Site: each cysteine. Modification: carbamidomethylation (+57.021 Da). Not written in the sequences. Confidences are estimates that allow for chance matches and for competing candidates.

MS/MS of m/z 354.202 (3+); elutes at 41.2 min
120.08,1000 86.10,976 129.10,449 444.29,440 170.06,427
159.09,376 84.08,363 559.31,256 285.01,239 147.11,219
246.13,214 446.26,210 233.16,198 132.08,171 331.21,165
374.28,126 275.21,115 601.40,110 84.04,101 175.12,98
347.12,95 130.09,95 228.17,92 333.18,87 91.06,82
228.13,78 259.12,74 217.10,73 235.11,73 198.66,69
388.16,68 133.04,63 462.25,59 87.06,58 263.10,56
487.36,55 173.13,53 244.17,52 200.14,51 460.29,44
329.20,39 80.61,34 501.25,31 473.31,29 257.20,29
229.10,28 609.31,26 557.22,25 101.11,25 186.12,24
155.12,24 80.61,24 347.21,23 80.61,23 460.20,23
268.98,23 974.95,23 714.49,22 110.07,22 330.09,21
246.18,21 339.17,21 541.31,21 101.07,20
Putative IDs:
1. WCINIVKK - 0.99
Chemical formula: C49H81N13O11S
Monoisotopic mass: 1059.5899 Da
Bonds covered: 6 of 7
Protein's organism: Schistosoma mansoni
Observed mass: 1059.584 Da
Peaks accounted for: 86.10 (immonium L/I) | 129.10 (y1-H2O) | 159.09 (immonium W) | 84.08 (immonium K-NH3) | 147.11 (y1) | 374.28 (y3) | 275.21 (y2) | 601.40 (y5) | 347.12 (b2) | 130.09 (y1-NH3) | 388.16 (int. CIN) | 133.04 (immonium C(cam)) | 87.06 (immonium N) | 487.36 (y4) | 501.25 (int. CINI) | 257.20 (y2-H2O) | 557.22 (b4-NH3) | 101.11 (immonium K) | 460.20 (b3) | 714.49 (y6)

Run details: Material from Schistosoma mansoni was analysed. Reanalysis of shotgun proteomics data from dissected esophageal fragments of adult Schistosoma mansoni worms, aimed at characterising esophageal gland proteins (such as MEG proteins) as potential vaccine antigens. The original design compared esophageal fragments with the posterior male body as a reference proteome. The sample: material: esophageal fragment of adult worm; time: adult, 45 days after mouse infection. Proteolysis: trypsin. Analysis was carried out on Q Exactive HF.